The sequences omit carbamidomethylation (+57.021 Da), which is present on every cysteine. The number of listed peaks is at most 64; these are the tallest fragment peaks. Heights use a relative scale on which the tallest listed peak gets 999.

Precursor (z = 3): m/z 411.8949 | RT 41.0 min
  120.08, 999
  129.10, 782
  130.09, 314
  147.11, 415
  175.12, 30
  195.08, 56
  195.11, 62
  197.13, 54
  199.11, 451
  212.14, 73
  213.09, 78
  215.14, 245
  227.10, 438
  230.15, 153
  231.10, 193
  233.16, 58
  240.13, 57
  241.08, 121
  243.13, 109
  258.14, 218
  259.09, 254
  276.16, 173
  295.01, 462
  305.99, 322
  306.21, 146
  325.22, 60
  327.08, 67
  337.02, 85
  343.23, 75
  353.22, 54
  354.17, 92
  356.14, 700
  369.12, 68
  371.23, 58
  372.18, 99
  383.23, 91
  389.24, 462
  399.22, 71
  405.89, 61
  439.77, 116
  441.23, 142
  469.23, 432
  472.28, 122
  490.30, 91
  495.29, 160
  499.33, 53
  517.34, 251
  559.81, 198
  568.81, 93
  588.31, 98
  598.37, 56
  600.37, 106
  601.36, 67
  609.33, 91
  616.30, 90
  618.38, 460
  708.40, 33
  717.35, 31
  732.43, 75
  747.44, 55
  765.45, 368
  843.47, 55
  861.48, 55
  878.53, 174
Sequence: PEELFTKLEK [99%]
Mods: none | Chemical formula: C57H92N12O18 | Calculated mass: 1232.6653 Da | Precursor error: -1.9 ppm | Cleavages seen: 9 of 9 | From protein: Serine/threonine-protein kinase 24 (STK24, Q9Y6E0) | Position in protein: 32-41 | Observed mass: 1232.663 Da | Residues the ladder does not order: none
Annotation:
m/z 147.11: y1
m/z 276.16: y2
m/z 389.24: y3
m/z 517.34: y4
m/z 618.38: y5
m/z 765.45: y6
m/z 383.23: y6++
m/z 878.53: y7
m/z 439.77: y7++
m/z 568.81: y9++
m/z 227.10: b2
m/z 356.14: b3
m/z 469.23: b4
m/z 616.30: b5
m/z 717.35: b6
m/z 129.10: y1-H2O
m/z 130.09: y1-NH3
m/z 258.14: y2-H2O
m/z 371.23: y3-H2O
m/z 499.33: y4-H2O
m/z 600.37: y5-H2O
m/z 601.36: y5-NH3
m/z 747.44: y6-H2O
m/z 495.29: y8-H2O++
m/z 559.81: y9-H2O++
m/z 199.11: a2
m/z 441.23: a4
m/z 588.31: a5
m/z 405.89: parent-H2O+++
m/z 212.14: int(TK-H2O)
m/z 215.14: int(EL-CO)
m/z 230.15: int(TK)
m/z 231.10: int(EE-CO)
m/z 241.08: int(EE-H2O)
m/z 243.13: int(EL)
m/z 259.09: int(EE)
m/z 325.22: int(TKL-H2O)
m/z 343.23: int(TKL)
m/z 354.17: int(EEL-H2O)
m/z 372.18: int(EEL)
m/z 120.08: immonium F

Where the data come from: The sample under study is from Homo sapiens. Fragment ions were generated by HCD.